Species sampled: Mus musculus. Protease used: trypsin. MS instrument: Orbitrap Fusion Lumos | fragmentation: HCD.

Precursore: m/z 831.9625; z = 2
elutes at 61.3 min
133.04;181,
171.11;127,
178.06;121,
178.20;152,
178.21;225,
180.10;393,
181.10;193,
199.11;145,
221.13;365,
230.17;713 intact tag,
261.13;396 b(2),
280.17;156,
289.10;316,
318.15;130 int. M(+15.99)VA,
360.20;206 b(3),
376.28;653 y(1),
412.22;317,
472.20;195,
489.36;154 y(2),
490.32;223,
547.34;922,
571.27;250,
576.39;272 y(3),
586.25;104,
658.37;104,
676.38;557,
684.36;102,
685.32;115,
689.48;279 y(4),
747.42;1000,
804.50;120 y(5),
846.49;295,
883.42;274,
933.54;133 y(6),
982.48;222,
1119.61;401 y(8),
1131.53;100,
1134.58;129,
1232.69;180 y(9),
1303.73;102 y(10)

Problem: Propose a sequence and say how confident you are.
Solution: IM(+15.99)VALGEEDLSIK(+229.16)
How sure: 99%

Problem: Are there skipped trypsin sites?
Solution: It has none.

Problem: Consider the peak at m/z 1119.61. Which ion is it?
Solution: It is y(8) at m/z 1119.61: the last 8 residues (GEEDLSIK), charge 1+.

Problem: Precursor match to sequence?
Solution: The expected m/z is 831.9629, making the error -0.5 ppm.